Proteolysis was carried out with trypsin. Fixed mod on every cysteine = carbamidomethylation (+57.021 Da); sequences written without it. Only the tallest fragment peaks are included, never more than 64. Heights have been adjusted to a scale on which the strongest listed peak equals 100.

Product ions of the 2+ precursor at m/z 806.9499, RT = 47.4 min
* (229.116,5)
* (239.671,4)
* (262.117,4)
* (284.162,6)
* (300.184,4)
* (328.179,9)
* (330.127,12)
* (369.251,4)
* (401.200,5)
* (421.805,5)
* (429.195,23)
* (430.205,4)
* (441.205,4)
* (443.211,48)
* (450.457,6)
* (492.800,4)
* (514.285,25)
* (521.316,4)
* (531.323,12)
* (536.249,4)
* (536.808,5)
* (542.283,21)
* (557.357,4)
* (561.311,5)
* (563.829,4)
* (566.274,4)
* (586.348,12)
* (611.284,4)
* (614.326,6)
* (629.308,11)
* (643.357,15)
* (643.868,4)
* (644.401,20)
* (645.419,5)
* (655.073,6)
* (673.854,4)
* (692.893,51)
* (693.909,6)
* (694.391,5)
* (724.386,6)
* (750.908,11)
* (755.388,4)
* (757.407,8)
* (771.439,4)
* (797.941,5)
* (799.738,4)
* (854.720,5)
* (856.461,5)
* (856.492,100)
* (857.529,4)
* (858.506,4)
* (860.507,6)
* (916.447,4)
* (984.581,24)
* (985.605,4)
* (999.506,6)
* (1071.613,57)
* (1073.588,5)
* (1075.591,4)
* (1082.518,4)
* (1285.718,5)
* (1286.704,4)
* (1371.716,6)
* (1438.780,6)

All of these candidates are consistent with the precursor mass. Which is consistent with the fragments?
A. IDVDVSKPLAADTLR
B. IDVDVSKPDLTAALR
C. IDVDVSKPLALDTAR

Answer: B
Ion matches (b and y): 13 for A, 15 for B and 13 for C.

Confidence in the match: firm, 99%
Interpreted peaks:
* 229.116 = b2
* 330.127 = int DVD
* 401.200 = int VDVS
* 429.195 = int DVDV
* 443.211 = b4
* 492.800 = y9++
* 514.285 = a5
* 531.323 = y5
* 542.283 = b5
* 629.308 = b6
* 643.357 = y12++
* 644.401 = y6
* 692.893 = y13++
* 757.407 = b7
* 797.941 = prec-H2O++
* 856.492 = y8
* 984.581 = y9
* 1071.613 = y10
* 1285.718 = y12
* 1438.780 = b14